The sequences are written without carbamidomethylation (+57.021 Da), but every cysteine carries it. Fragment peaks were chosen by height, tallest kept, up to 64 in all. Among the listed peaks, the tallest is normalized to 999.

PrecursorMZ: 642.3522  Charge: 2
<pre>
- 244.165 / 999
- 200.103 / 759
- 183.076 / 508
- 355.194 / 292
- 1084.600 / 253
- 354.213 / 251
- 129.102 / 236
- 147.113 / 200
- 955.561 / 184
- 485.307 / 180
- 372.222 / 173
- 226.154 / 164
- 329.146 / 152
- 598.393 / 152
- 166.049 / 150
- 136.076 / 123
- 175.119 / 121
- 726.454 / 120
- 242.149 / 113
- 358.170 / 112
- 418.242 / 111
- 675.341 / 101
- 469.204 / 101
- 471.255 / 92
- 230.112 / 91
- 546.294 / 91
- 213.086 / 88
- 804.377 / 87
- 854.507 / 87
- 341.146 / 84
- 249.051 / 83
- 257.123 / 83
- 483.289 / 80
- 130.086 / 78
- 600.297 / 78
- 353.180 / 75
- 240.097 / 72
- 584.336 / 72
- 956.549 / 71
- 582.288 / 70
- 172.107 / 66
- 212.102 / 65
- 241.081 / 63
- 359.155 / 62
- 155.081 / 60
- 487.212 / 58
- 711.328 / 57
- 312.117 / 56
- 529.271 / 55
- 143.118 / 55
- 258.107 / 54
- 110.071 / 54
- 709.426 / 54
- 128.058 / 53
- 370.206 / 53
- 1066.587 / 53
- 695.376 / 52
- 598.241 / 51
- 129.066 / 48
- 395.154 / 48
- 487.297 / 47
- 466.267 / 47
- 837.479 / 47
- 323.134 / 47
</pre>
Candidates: {"AQETQQLLQPK": 0.99}
Monoisotopic mass: 1282.6881 Da; Error: +1.3 ppm; Bond coverage: 9 of 10; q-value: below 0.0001; Observed mass: 1282.690 Da
Labelled peaks:
<pre>
- 244.165 / 999 [y2]
- 200.103 / 759 [b2]
- 183.076 / 508 [b2-NH3]
- 355.194 / 292 [y3-NH3]
- 1084.600 / 253 [y9]
- 354.213 / 251 [y3-H2O]
- 129.102 / 236 [y1-H2O]
- 147.113 / 200 [y1]
- 955.561 / 184 [y8]
- 485.307 / 180 [y4]
- 372.222 / 173 [y3]
- 226.154 / 164 [y2-H2O]
- 329.146 / 152 [b3]
- 598.393 / 152 [y5]
- 166.049 / 150 [?]
- 136.076 / 123 [?]
- 175.119 / 121 [?]
- 726.454 / 120 [y6]
- 242.149 / 113 [int QL]
- 358.170 / 112 [int TQQ]
- 418.242 / 111 [?]
- 675.341 / 101 [?]
- 469.204 / 101 [?]
- 471.255 / 92 [int TQQL]
- 230.112 / 91 [int TQ]
- 546.294 / 91 [?]
- 213.086 / 88 [?]
- 804.377 / 87 [?]
- 854.507 / 87 [y7]
- 341.146 / 84 [int QET-H2O]
- 249.051 / 83 [?]
- 257.123 / 83 [int QQ]
- 483.289 / 80 [int QQLL]
- 130.086 / 78 [y1-NH3]
- 600.297 / 78 [?]
- 353.180 / 75 [?]
- 240.097 / 72 [int QE-H2O]
- 584.336 / 72 [?]
- 956.549 / 71 [?]
- 582.288 / 70 [?]
- 172.107 / 66 [a2]
- 212.102 / 65 [int TQ-H2O]
- 241.081 / 63 [?]
- 359.155 / 62 [int QET]
- 155.081 / 60 [?]
- 487.212 / 58 [int QETQ]
- 711.328 / 57 [?]
- 312.117 / 56 [b3-NH3]
- 529.271 / 55 [?]
- 143.118 / 55 [?]
- 258.107 / 54 [int QE]
- 110.071 / 54 [?]
- 709.426 / 54 [y6-NH3]
- 128.058 / 53 [?]
- 370.206 / 53 [int QQL]
- 1066.587 / 53 [y9-H2O]
- 695.376 / 52 [?]
- 598.241 / 51 [?]
- 129.066 / 48 [?]
- 395.154 / 48 [?]
- 487.297 / 47 [?]
- 466.267 / 47 [?]
- 837.479 / 47 [y7-NH3]
- 323.134 / 47 [?]
</pre>

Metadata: Digestion of the proteins employed trypsin. These are HCD spectra acquired on Q Exactive.